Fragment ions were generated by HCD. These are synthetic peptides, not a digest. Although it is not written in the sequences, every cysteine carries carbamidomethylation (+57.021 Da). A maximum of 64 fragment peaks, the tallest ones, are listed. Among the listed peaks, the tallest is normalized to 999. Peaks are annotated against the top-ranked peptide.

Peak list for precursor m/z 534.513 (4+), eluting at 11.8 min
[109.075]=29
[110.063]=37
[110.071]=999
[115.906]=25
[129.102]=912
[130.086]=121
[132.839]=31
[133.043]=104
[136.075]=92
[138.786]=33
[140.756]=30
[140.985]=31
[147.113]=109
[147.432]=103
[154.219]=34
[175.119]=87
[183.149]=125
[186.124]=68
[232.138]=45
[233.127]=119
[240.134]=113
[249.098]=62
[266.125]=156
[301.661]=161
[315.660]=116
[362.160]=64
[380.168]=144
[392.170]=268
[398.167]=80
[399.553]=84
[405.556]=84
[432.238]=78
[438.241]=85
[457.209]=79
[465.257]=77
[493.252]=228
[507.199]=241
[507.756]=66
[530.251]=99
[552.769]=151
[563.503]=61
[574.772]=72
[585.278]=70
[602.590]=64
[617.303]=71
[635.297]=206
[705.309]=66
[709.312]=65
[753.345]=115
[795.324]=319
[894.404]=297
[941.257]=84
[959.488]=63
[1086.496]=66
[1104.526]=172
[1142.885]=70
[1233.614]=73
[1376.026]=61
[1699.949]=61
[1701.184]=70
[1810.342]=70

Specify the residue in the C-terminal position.
R (arginine).

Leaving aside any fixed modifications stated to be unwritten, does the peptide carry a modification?
No, none.

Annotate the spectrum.
110.071 [H immonium]; 133.043 [C(cam) immonium]; 175.119 [y1]; 232.138 [y2]; 249.098 [b2-17]; 266.125 [b2]; 315.660 [b5(2+)]; 362.160 [b3-18]; 380.168 [b3]; 392.170 [y3]; 398.167 [y6(2+)]; 465.257 [a4]; 493.252 [b4]; 507.199 [y4]; 530.251 [p-17(4+)]; 552.769 [y9(2+)]; 635.297 [y5]; 795.324 [y6]; 894.404 [y7]; 1104.526 [y9]

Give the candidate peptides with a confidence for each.
HQNIHSGEKPIVCKDCGR (confidence 99%)

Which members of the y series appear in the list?
y1, y2, y3, y4, y5, y6, y7 and y9.

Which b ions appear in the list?
b2, b3, b4 and b5.

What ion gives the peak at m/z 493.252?
The m/z 493.252 peak is b4, meaning the first 4 residues (HQNI), charge 1+.